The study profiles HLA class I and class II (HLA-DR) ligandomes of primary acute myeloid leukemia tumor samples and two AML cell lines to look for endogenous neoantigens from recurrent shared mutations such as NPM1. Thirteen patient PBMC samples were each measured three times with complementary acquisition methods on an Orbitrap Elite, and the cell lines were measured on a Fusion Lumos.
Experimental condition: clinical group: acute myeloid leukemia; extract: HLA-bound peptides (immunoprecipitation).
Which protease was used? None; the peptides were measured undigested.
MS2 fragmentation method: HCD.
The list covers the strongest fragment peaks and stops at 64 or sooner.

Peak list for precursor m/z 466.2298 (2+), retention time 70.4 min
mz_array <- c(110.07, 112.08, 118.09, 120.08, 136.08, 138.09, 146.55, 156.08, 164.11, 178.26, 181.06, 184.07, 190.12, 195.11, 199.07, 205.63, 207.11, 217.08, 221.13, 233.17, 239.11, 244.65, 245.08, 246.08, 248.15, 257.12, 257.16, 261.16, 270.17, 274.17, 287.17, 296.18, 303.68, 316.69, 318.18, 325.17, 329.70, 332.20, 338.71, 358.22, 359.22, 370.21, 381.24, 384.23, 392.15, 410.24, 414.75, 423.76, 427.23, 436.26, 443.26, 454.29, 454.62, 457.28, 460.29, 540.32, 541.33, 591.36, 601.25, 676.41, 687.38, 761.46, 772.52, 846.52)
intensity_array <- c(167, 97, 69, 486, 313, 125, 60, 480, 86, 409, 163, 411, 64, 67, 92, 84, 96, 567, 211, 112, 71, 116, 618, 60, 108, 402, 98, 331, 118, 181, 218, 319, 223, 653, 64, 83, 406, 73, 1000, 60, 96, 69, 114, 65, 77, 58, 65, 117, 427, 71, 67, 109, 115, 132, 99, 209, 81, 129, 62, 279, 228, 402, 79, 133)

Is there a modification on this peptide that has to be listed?
Nope.

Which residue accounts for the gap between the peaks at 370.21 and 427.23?
A gap of 57.02 fits glycine (G), residue mass 57.02.

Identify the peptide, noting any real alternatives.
{"DEFLGLTH": "near certain"}

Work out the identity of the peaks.
110.07 → imm. H
120.08 → imm. F
156.08 → y1
217.08 → a2
239.11 → y2-H2O
245.08 → b2
257.12 → y2
318.18 → FLG internal
370.21 → y3
392.15 → b3
427.23 → y4
540.32 → y5
687.38 → y6

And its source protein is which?
Transmembrane 9 superfamily member 1 (TM9SF1, O15321), residues 195 to 202.

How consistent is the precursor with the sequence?
The calculated m/z comes out at 466.2296, for an error of +0.4 ppm.

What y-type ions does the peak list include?
y1, y2, y3, y4, y5 and y6.

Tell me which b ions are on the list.
b2 and b3.